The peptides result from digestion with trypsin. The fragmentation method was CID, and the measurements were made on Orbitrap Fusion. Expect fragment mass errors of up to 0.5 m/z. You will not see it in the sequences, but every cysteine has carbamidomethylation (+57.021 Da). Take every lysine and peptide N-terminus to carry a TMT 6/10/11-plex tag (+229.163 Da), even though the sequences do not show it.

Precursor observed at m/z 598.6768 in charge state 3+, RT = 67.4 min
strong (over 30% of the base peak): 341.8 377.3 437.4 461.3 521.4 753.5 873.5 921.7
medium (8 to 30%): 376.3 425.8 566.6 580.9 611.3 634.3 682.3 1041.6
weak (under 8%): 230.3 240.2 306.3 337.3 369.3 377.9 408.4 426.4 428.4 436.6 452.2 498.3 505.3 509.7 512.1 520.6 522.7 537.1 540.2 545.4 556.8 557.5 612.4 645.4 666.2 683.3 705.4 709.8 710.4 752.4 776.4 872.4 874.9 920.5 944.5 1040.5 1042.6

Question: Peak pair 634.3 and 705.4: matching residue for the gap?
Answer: Spacing 71.1 -> alanine (A), residue mass 71.0.

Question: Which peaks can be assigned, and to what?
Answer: 376.3 [y1] | 505.3 [y2] | 634.3 [y3] | 705.4 [y4] | 873.5 [y6] | 437.4 [y6++] | 944.5 [y7] | 1041.6 [y8] | 521.4 [y8++] | 556.8 [y9++] | 540.2 [b4] | 611.3 [b5] | 682.3 [b6] | 341.8 [b6++] | 753.5 [b7] | 377.3 [b7++] | 425.8 [b8++] | 921.7 [b9] | 461.3 [b9++] | 545.4 [b11++] | 580.9 [b12++] | 645.4 [b13++] | 612.4 [b5 M+1] | 683.3 [b6 M+1] | 1042.6 [y8 M+1]

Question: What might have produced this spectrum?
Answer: AAPAAAAPAPAAEEK
Match confidence: 99%

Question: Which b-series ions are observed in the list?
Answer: b4, b5, b6, b7, b8, b9, b11, b12 and b13.

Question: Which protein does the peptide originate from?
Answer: Nascent polypeptide-associated complex subunit beta (PAPYR_10044, A0ABQ8U6W8), residues 140 to 154.

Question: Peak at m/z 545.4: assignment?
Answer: m/z 545.4 is due to b11++, that is, the first 11 residues (AAPAAAAPAPA), charge 2+.